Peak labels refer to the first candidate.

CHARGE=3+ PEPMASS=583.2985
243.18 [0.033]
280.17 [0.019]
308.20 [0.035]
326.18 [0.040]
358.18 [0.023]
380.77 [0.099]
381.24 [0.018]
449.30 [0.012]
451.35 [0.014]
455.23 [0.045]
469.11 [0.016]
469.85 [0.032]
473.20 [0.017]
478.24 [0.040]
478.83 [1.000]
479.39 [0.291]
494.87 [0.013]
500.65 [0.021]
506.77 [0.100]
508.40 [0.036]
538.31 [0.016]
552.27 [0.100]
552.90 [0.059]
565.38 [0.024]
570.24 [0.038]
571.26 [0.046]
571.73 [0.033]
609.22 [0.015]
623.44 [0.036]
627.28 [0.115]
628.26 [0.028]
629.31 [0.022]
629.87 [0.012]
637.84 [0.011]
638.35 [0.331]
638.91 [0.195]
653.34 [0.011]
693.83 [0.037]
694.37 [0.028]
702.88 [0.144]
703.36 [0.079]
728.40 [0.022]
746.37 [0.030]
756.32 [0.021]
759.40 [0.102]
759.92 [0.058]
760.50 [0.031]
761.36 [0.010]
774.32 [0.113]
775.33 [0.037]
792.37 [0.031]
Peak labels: 508.40: y2; 623.44: y3; 380.77: y4 2+; 478.83: y6 2+; 552.27: y7 2+; 638.35: y9 2+; 702.88: y10 2+; 759.40: y11 2+; 506.77: y11 3+; 792.37: b7; 326.18: b3-H2O; 455.23: b4-H2O; 570.24: b5-H2O; 627.28: b6-H2O; 774.32: b7-H2O; 628.26: b6-H2O iso1; 775.33: b7-H2O iso1
Candidates:
1. ETLEDGFPVHDGK[+304.2071] (confidence 99%)
Mods: a TMTpro tag on K13
Molecular formula: C71[13C]7H119N17[15N]2O26
Precursor mass error: -0.7 ppm
Share of listed intensity explained: 64%
Bonds covered: 8 of 12
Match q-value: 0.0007
Protein's organism: Homo sapiens
Precursor neutral mass: 1746.874 Da
Order not fixed by the main ion series: E1-T2, D5-G6, P8-V9, G12-K13

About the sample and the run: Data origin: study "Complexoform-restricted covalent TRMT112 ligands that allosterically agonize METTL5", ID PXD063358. The biological material was derived from Homo sapiens. Conditions of this sample: strain: Ramos; material: cells; extract: streptavidin enrichment of probe-labelled proteins (protein-directed ABPP); method: TMT multiplex, MS3, Orbitrap; multiplexed conditions: DMSO or competitors FWG-1A, FWG-1B, FWG-2A, FWG-2B (50 µM, 3 h) followed by alkyne probes FWG-3A, FWG-3B, FWG-4A, FWG-4B (10 µM, 1 h); fraction: 03. enzyme=trypsin. Which fragmentation method? CID. Low-resolution MS/MS; allow 0.5 m/z on fragment masses.